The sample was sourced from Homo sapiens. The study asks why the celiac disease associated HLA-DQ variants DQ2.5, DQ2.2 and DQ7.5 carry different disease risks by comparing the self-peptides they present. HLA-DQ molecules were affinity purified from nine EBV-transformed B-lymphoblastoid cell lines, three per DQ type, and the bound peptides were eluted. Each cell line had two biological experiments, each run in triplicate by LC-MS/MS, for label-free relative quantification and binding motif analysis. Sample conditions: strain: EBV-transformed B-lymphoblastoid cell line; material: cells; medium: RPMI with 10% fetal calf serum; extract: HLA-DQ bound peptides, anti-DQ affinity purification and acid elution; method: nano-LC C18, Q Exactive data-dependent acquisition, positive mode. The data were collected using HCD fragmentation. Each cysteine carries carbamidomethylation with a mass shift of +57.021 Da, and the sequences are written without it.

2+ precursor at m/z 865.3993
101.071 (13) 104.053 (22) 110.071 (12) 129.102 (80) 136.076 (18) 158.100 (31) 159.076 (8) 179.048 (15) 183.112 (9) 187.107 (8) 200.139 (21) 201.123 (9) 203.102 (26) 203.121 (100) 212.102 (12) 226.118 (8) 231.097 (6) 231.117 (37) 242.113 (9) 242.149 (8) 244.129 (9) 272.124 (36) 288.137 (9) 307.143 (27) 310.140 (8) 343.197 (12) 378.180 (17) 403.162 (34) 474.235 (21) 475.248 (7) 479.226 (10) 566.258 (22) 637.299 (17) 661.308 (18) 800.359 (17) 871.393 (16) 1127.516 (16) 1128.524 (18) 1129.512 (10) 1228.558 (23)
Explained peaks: 101.071 immonium Q, 104.053 immonium M, 136.076 immonium Y, 159.076 internal-TG, 179.048 y1, 183.112 internal-VT-H2O, 200.139 internal-AK, 201.123 internal-VT, 203.121 a2, 231.117 b2, 272.124 internal-VGD, 288.137 b3, 307.143 y2, 378.180 y3, 403.162 b4, 479.226 y4, 566.258 y5, 637.299 y6, 800.359 y7, 871.393 y8, 1127.516 y11, 1128.524 y11 M+1, 1228.558 y12
Putative peptide: MVGDVTGAQAYASTAKC
Probability: 99%
Modifications: only the fixed ones
Calculated mass: 1728.7811 Da
Precursor error: +1.7 ppm